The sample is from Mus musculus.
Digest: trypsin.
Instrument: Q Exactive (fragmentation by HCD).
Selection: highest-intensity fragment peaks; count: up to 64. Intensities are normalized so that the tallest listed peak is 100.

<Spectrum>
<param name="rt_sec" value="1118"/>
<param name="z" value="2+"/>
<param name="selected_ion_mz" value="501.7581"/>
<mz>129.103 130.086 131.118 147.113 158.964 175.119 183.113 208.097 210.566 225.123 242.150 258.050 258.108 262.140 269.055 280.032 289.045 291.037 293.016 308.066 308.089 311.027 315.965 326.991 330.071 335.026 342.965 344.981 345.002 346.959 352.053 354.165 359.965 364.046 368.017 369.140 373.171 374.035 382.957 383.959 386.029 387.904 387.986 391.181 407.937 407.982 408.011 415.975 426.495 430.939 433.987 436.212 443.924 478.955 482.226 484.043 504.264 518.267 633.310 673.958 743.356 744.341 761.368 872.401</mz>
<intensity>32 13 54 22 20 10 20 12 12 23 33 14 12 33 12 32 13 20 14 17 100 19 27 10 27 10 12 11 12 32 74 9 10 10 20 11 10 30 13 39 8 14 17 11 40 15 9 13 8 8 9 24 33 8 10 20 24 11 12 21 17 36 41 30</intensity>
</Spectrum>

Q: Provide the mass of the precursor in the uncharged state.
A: With 1.00728 as the proton mass, (m/z − 1.00728) × 2 = 1001.502 Da.

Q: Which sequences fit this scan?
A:
1. LQQELEDK - high

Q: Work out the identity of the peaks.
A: y1-H2O (129.103); y1-NH3 (130.086); y1 (147.113); b2-NH3 (225.123); b2 (242.150); y2 (262.140); y3-H2O (373.171); y3 (391.181); y7-H2O++ (436.212); b4-NH3 (482.226); y4 (504.264); y5 (633.310); y6-H2O (743.356); y6-NH3 (744.341); y6 (761.368); y7-NH3 (872.401)

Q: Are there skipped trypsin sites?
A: Zero missed sites.